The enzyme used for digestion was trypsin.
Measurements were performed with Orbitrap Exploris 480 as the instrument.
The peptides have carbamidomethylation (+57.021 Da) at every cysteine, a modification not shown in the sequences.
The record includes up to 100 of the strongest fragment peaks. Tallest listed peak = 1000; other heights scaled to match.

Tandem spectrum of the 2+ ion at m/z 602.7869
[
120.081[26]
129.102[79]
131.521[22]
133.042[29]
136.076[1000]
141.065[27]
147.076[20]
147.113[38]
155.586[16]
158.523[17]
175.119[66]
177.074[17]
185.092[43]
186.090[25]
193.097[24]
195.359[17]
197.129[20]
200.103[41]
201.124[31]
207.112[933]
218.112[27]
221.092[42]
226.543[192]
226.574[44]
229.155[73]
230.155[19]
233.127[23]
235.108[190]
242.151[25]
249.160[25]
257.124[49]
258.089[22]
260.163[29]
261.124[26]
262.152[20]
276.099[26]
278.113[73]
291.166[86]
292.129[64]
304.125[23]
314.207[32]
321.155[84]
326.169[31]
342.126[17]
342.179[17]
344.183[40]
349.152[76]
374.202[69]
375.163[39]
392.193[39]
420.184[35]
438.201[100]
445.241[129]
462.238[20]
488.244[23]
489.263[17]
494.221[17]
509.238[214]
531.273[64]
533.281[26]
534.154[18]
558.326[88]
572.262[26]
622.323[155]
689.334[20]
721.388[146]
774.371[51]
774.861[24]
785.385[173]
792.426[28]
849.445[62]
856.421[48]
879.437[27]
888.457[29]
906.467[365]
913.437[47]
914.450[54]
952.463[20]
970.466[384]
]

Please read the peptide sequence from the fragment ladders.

Neutral mass 1203.559 Da (precursor m/z 602.7869, 2+).

Start at 19.018 (water plus a proton) and follow the y series from the C-terminus:
y1 147.113: +128.095 = K
y3 291.166: +144.053 = a gap that may be G + S (this step gives no order)
y4 438.201: +147.035 = M(+15.99)
y5 509.238: +71.037 = A
y6 622.323: +113.085 = L/I
y7 785.385: +163.062 = Y
y8 856.421: +71.036 = A
y9 913.437: +57.016 = G
y10 970.466: +57.029 = G
Intact peptide (MH+) less the final y ion: 234.10 = a gap that may be A + Y, or F + S, or H + P (this step gives no order)

b fragments, read from the N-terminus, starting with one proton (1.007):
b2 235.108: +234.101 = a gap that may be A + Y, or F + S, or H + P (this step gives no order)
b3 292.129: +57.021 = G
b4 349.152: +57.023 = G
b5 420.184: +71.032 = A

So far the sequence reads <234.101>GGAYLAM[+15.9949]<144.053>K, with masses in place of the unread parts. Each L may be isoleucine.

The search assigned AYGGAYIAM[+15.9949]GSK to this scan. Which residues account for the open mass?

234.101 Da is AY, whose residues add up to 234.100.
144.053 Da is GS, whose residues add up to 144.053.
The whole peptide comes to 1203.559 Da, against 1203.559 measured.

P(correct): 0.99
Annotation: 147.113: y1, 291.166: y3, 438.201: y4, 509.238: y5, 622.323: y6, 785.385: y7, 856.421: y8, 913.437: y9, 970.466: y10, 235.108: b2, 292.129: b3, 349.152: b4, 420.184: b5, 129.102: y1-H2O, 374.202: y4-CH4SO, 445.241: y5-CH4SO, 558.326: y6-CH4SO, 721.388: y7-CH4SO, 792.426: y8-CH4SO, 849.445: y9-CH4SO, 906.467: y10-CH4SO, 952.463: y10-H2O, 207.112: a2, 321.155: a4, 392.193: a5, 193.097: int. YG-CO, 221.092: int. YG, 276.099: int. AM[+15.9949]G, 278.113: int. YGG, 136.076: immonium Y